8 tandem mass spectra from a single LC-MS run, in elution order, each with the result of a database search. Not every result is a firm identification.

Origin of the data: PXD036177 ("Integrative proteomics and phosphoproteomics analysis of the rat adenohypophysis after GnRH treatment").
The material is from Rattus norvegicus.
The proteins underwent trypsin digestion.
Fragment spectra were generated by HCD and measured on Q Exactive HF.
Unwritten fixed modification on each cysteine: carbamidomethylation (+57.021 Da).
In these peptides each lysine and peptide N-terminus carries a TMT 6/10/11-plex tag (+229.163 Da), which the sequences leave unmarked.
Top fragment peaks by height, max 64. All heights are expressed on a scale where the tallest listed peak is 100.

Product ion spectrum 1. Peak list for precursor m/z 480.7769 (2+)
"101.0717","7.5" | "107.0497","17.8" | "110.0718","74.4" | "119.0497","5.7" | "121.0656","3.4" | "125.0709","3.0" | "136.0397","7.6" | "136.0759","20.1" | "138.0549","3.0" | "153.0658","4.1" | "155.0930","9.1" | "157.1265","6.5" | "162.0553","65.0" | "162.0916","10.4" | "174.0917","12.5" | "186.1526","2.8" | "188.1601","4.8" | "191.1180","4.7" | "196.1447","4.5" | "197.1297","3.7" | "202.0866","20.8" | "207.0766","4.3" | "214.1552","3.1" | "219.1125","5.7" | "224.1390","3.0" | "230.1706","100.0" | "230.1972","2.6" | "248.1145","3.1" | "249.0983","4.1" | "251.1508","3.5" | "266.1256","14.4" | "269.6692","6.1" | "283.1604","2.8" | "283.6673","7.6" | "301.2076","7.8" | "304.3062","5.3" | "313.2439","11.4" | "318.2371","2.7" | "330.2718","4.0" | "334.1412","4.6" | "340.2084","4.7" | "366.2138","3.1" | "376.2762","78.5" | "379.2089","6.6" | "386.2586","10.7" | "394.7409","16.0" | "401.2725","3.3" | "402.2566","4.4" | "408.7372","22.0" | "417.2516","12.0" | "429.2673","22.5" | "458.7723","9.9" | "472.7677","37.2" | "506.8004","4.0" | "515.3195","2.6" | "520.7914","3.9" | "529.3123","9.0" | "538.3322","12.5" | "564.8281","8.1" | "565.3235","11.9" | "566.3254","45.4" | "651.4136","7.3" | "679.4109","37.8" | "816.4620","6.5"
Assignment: no confident match

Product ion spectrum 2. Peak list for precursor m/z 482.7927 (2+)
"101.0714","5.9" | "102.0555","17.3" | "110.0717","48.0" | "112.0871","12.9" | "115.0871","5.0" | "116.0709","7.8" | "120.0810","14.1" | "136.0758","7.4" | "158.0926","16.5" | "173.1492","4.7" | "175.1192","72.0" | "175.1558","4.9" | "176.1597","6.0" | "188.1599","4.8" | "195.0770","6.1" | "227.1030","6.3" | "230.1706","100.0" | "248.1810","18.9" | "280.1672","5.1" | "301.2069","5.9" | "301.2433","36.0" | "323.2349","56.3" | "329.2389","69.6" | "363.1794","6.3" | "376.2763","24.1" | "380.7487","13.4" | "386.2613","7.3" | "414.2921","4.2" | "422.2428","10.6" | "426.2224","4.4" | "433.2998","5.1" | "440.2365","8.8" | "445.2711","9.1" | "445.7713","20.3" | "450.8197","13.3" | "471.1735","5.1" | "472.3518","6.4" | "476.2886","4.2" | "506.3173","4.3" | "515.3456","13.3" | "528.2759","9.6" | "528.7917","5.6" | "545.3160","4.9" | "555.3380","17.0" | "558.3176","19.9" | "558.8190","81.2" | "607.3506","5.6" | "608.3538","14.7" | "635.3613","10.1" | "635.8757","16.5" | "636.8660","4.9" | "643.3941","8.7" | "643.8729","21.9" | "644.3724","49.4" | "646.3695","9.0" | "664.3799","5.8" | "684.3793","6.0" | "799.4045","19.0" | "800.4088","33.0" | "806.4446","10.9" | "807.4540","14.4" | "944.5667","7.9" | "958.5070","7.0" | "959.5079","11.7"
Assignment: AGTFALR
Assignment confidence: leaning
Annotation: 112.0871 = Imm-R-NH3, 120.0810 = Imm-F, 158.0926 = y1-NH3, 175.1192 = y1, 230.1706 = intact tag, 301.2069 = b1, 506.3173 = y4, 607.3506 = y5, 646.3695 = y6-H2O, 664.3799 = y6

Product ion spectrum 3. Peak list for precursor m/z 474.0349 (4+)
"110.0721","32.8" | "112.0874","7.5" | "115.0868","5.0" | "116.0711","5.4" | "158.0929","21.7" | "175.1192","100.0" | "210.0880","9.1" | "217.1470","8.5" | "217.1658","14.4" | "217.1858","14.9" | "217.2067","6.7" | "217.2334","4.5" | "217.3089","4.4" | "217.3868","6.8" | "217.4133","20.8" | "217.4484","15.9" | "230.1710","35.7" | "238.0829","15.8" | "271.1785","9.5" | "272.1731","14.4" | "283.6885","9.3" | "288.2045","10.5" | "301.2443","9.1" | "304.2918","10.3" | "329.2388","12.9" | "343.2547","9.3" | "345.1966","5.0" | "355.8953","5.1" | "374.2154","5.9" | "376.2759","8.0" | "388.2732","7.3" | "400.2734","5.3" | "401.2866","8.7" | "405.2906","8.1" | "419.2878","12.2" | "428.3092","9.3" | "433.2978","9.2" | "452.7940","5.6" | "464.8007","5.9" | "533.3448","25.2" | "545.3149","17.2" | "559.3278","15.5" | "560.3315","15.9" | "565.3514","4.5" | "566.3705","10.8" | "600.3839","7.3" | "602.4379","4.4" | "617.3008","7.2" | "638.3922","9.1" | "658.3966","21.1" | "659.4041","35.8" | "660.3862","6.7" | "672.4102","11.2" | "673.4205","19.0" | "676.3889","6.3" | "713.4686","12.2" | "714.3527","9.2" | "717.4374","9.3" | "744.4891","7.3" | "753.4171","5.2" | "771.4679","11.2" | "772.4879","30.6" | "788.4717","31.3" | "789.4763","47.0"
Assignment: no peptide assigned

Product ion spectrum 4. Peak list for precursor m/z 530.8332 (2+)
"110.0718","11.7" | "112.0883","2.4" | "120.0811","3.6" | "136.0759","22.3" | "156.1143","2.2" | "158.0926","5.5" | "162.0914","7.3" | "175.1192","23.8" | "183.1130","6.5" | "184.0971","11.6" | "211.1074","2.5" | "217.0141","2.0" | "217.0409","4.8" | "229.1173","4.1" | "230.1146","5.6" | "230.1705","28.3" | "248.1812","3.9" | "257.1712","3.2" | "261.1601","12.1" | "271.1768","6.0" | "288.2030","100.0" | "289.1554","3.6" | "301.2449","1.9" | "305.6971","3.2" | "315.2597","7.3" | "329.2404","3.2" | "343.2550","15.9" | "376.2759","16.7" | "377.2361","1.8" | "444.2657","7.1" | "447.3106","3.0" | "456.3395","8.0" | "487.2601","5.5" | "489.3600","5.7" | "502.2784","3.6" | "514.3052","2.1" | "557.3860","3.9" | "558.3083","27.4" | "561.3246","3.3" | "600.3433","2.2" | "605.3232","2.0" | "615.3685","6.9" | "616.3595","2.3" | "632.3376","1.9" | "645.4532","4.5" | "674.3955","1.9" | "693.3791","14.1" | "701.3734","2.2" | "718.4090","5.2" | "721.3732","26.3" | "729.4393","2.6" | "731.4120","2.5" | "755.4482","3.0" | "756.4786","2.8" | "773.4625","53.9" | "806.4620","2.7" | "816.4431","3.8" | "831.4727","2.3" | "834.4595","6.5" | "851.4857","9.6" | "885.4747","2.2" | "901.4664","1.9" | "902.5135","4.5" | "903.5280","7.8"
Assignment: IITTDLR
Assignment confidence: doubtful
Annotation: 112.0883 = Imm-R-NH3, 158.0926 = y1-NH3, 175.1192 = y1, 229.1173 = int. DL, 230.1705 = intact tag, 271.1768 = y2-NH3, 288.2030 = y2, 315.2597 = a1, 343.2550 = b1, 456.3395 = b2, 557.3860 = b3, 605.3232 = y5, 718.4090 = y6, 755.4482 = b5-H2O, 773.4625 = b5

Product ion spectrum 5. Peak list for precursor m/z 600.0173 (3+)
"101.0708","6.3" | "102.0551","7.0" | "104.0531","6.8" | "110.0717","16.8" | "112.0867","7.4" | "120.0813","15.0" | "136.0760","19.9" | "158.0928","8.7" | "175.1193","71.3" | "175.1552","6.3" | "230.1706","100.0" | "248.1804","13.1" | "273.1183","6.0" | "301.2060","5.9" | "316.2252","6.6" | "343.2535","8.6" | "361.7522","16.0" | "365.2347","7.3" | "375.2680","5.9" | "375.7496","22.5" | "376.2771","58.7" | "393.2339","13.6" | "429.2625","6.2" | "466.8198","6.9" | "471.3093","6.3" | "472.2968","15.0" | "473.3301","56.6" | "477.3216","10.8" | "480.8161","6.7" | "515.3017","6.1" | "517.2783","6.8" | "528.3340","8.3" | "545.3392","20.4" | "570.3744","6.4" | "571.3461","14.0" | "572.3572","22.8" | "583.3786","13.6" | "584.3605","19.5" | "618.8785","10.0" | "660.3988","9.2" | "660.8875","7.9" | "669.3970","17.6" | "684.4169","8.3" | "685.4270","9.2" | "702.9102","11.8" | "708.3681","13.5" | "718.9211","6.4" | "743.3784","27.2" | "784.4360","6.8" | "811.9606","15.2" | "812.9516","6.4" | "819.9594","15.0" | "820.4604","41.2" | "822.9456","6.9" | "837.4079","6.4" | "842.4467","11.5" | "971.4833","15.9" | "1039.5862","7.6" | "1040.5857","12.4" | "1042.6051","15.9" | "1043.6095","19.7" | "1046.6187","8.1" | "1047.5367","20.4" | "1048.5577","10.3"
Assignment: unknown

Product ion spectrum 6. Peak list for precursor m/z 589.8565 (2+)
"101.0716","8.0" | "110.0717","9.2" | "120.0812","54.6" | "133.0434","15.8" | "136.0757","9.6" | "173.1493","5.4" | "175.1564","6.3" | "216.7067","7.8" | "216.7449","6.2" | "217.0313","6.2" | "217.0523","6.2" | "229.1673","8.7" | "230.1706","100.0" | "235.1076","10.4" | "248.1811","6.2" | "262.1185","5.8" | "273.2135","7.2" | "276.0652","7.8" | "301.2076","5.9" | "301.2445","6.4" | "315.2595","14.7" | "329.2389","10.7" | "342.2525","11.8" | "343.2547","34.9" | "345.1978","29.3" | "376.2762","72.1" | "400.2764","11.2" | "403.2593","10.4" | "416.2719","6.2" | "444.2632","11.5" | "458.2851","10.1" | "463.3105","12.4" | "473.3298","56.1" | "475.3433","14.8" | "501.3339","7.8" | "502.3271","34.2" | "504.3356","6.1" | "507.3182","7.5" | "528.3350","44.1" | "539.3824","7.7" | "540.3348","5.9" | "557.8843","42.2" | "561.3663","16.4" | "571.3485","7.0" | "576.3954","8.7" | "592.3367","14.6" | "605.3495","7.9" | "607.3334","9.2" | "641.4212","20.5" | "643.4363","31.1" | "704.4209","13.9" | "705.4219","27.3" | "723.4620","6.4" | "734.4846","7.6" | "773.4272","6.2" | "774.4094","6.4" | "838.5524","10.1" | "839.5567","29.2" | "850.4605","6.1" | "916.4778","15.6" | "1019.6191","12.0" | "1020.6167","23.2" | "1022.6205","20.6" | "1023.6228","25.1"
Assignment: unidentified

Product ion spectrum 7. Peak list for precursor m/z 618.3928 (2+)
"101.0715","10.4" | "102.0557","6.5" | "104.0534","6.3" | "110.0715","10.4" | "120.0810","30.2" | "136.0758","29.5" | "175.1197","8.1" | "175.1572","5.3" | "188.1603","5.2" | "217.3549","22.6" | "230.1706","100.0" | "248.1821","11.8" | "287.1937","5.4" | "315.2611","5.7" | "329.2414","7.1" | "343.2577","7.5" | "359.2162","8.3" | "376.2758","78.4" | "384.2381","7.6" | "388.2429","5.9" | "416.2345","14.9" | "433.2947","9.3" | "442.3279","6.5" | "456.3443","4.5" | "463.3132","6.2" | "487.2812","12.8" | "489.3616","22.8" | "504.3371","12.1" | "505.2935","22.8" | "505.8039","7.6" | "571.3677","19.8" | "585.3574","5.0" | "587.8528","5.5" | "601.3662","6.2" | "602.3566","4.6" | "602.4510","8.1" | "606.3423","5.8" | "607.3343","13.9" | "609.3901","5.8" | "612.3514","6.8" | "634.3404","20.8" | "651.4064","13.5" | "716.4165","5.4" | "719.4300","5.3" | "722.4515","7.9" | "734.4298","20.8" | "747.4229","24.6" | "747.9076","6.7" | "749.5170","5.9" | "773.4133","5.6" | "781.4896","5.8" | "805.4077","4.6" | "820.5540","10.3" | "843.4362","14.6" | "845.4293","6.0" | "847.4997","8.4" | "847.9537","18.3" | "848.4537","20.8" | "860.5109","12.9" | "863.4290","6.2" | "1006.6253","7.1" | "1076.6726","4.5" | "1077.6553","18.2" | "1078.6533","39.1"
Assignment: GEAFILK
Assignment confidence: fairly confident
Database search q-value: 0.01
Annotation: 102.0557 = Imm-E, 120.0810 = Imm-F, 230.1706 = intact tag, 287.1937 = b1, 376.2758 = y1, 388.2429 = a2, 416.2345 = b2, 489.3616 = y2, 602.4510 = y3, 609.3901 = prec-H2O^2, 634.3404 = b4, 719.4300 = a5, 747.4229 = b5, 749.5170 = y4, 820.5540 = y5, 860.5109 = b6

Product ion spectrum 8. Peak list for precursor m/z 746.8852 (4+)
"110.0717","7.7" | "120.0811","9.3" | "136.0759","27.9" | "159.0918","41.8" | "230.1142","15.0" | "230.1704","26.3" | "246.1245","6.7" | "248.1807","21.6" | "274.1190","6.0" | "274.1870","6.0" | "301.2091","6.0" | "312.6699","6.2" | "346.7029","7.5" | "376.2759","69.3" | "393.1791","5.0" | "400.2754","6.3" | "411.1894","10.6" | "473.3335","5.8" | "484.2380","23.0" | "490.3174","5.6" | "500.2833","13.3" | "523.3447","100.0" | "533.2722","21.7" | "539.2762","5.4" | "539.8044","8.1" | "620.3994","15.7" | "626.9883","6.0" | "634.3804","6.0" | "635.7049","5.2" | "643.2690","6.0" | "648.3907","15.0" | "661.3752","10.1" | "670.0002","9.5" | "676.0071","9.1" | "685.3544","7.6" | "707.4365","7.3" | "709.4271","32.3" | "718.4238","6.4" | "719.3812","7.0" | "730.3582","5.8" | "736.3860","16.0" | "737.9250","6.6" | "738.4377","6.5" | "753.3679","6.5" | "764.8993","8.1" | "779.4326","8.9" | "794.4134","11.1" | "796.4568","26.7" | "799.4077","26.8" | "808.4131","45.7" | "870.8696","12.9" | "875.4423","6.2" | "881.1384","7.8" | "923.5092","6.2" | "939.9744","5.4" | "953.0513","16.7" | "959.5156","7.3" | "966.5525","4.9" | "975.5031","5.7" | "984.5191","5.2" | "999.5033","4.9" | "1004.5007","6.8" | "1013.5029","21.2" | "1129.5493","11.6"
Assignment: LSCKTSGYTFSTSYM[Oxidation]SWFK
Assignment confidence: fairly confident
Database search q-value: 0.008
From protein: Ig-like domain-containing protein (ENSRNOG00000063713, A0A8I6AKH5)
Protein's organism: Rattus norvegicus
Annotation: 120.0811 = Imm-F, 136.0759 = Imm-Y, 159.0918 = Imm-W, 230.1704 = intact tag, 346.7029 = y3-NH3^2, 376.2759 = y1, 523.3447 = y2, 709.4271 = y3, 779.4326 = y4-NH3, 796.4568 = y4, 1129.5493 = b16-H2O^2